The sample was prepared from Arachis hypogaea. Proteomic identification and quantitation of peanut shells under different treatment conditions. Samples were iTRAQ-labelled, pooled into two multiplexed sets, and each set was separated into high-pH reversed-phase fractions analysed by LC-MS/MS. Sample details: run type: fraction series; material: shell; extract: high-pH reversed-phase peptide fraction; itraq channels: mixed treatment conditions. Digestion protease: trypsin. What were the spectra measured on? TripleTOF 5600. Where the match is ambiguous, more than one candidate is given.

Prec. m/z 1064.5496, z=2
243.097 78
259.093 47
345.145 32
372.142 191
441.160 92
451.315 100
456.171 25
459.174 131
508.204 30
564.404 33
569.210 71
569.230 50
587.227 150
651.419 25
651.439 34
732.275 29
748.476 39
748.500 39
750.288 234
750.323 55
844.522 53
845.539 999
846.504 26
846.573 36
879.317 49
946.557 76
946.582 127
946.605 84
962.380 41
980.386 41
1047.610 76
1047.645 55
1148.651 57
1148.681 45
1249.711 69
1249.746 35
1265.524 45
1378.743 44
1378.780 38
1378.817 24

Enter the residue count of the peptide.
Residues: 16.

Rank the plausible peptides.
* (ac)-AEESQYETTTTPPSLK(itraq8), 99%

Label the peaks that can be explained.
243.097 [b2], 259.093 [internal-EE], 372.142 [b3], 441.160 [b4-H2O], 451.315 [y1], 459.174 [b4], 508.204 [internal-ESQY], 564.404 [y2], 569.230 [b5-H2O], 587.227 [b5], 651.439 [y3], 732.275 [b6-H2O], 748.476 [y4], 750.288 [b6], 845.539 [y5], 946.582 [y6], 962.380 [b8-H2O], 980.386 [b8], 1047.645 [y7], 1148.681 [y8], 1249.746 [y9], 1265.524 [b11-H2O], 1378.780 [y10]